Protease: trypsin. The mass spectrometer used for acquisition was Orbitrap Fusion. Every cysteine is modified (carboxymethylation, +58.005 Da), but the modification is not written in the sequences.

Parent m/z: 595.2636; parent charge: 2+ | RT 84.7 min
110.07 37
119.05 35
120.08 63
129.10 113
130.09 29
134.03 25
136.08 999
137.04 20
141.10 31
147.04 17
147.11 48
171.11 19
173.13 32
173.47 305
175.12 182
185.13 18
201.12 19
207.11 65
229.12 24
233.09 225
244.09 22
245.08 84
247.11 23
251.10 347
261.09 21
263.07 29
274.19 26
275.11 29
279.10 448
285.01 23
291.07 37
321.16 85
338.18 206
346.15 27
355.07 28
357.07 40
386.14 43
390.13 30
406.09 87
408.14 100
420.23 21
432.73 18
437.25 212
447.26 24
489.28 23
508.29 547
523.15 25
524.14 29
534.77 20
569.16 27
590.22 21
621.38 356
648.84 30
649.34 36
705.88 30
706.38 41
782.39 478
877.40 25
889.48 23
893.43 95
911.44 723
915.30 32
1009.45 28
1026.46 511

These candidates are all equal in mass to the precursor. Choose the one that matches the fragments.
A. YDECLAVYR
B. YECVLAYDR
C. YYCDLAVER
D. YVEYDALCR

A, peptide YDECLAVYR.

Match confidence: 99%
Peaks accounted for: imm Y = 136.08, y7 = 911.44, y4 = 508.29, y8 = 1026.46, y6 = 782.39, b2 = 279.10, y5 = 621.38, a2 = 251.10, y3 = 437.25, y2 = 338.18, y1 = 175.12, b3 = 408.14, y7-H2O = 893.43, internal DEC = 406.09, y2-NH3 = 321.16, internal DE = 245.08, internal EC = 291.07, b3-H2O = 390.13, internal CL = 275.11, internal EC-CO = 263.07, internal CLA = 346.15, b4 = 569.16, internal CL-CO = 247.11, y3-NH3 = 420.23, b2-H2O = 261.09, internal AV = 171.11, internal LA = 185.13